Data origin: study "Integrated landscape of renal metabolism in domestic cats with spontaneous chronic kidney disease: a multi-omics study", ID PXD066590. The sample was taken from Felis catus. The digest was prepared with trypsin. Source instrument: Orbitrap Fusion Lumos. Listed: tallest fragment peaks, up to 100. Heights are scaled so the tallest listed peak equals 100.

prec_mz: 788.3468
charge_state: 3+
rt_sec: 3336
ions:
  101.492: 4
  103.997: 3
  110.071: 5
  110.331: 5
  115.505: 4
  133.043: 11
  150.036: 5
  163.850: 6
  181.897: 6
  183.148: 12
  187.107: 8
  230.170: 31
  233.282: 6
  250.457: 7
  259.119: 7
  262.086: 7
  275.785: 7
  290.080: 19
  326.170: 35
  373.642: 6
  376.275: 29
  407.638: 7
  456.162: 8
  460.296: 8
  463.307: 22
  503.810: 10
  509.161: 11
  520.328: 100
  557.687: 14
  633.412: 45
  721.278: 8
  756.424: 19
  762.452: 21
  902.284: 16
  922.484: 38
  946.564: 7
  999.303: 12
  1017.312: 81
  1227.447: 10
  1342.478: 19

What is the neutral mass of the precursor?
2362.019 Da, found by subtracting 1.00728 from the m/z and multiplying the difference by 3.

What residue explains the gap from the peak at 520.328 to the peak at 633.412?
Spacing 113.084 -> leucine or isoleucine (L/I), residue mass 113.084.

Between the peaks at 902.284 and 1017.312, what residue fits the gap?
Observed 115.028, residue mass 115.027, matched to aspartate (D).

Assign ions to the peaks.
y1 376.275, y2 463.307, y3 520.328, y4 633.412, y5 762.452, y6 922.484, b4 456.162, b8 902.284, b9 1017.312, b9++ 509.161, b10++ 557.687, b11 1227.447, b12 1342.478, b13++ 721.278, b9-H2O 999.303, internal C[Carbamidomethyl]E-CO 262.086, internal C[Carbamidomethyl]E 290.080, internal DPI 326.170, Imm-H 110.071, Imm-C(cam) 133.043, intact tag 230.170

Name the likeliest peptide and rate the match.
HTGC[Carbamidomethyl]C[Carbamidomethyl]GDNDPIDVC[Carbamidomethyl]EIGSK[TMT6plex] [very strong]

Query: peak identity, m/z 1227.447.
That peak, m/z 1227.447, is b11: the first 11 residues (HTGCCGDNDPI), charge 1+.

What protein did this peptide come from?
inorganic diphosphatase (PPA1, A0ABI7YW96), residues 110 to 128.